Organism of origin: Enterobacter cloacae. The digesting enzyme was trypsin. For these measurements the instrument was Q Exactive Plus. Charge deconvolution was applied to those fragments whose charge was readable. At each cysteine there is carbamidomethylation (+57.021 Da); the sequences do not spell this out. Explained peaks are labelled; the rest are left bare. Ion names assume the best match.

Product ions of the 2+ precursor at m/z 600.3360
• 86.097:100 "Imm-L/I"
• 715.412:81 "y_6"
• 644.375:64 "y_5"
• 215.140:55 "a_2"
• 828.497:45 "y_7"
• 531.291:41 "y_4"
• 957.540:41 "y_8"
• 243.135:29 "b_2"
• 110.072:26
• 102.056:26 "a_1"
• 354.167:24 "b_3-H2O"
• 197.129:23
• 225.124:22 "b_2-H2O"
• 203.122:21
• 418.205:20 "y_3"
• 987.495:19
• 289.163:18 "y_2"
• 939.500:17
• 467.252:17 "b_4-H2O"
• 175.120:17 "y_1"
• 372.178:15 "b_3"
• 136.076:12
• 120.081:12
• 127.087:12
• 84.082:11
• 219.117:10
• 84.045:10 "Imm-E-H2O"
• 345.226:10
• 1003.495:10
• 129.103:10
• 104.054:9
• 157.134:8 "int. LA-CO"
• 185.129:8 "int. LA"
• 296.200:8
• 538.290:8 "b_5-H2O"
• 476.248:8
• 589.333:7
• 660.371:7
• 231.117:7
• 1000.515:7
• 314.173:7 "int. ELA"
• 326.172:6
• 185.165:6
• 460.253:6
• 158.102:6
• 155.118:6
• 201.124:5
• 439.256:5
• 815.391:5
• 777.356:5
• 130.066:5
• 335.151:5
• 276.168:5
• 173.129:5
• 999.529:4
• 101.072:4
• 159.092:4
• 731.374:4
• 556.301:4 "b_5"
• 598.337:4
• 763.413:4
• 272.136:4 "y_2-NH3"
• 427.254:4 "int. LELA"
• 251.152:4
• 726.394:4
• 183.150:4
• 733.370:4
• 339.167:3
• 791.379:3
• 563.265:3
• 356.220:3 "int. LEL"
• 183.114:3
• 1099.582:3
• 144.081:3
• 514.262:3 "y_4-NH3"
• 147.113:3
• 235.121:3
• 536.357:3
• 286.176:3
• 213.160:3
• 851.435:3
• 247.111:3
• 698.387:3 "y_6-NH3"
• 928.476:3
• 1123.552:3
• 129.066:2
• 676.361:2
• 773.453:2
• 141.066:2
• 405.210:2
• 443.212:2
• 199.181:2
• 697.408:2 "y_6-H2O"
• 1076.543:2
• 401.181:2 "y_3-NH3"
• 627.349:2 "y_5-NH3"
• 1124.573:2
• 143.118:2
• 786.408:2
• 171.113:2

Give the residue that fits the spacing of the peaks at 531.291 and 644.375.
That is a gap of 113.084, so it matches leucine or isoleucine (L/I) (residue mass 113.084).

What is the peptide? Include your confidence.
ELELALLENR
Confidence: 99%

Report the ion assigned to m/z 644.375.
m/z 644.375 is assigned as y_5, that is, the last 5 residues (LLENR), charge 1+.

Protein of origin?
Porphobilinogen deaminase (hemC, A0A6S5JTD3), residues 72 to 81 (other genes whose proteins hold it: 1).